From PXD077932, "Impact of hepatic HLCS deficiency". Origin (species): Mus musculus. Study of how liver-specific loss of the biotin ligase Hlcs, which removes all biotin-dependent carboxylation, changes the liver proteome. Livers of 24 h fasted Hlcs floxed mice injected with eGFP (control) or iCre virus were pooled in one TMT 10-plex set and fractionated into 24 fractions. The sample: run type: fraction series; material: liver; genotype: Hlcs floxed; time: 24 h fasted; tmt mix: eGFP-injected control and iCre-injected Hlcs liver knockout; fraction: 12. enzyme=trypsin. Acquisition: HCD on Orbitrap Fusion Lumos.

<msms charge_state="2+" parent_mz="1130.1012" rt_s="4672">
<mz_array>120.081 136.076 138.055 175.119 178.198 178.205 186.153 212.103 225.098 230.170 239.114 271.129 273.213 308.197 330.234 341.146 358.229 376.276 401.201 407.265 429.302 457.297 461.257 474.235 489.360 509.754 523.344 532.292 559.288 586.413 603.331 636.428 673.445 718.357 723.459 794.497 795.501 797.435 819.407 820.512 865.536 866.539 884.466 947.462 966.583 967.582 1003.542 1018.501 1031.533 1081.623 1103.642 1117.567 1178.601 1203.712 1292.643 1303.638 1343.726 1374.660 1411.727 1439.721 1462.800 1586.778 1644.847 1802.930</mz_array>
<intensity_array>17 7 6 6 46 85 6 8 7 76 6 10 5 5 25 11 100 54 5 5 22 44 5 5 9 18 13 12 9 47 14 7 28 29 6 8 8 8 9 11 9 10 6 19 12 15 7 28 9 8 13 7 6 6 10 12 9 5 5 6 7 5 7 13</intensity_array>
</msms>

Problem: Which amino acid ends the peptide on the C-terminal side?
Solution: K, that is, lysine.

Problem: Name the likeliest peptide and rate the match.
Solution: (tmt)-QVPNESFFNFFSPLK(tmt)
Match confidence: 90%
Could also be: -

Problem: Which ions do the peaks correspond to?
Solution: b1+ (358.229), intact tag (230.170), y1+ (376.276), y3+ (586.413), b2+ (457.297), y4+ (673.445), a1+ (330.234), a2+ (429.302), imm(F) (120.081), y6+ (967.582), y13+ (1802.930), y5+ (820.512), internal-PNE (341.146), b9+ (1292.643), y2+ (489.360), b7+ (1031.533), internal-PN (212.103), b5+ (797.435), y7+ (1081.623), a7+ (1003.542), y10+ (1462.800), b6+ (884.466), b10+ (1439.721), b8+ (1178.601), a10+ (1411.727), b11+ (1586.778)

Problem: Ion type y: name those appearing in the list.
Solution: y1, y2, y3, y4, y5, y6, y7, y10 and y13.

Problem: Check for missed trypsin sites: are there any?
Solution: No missed cleavages.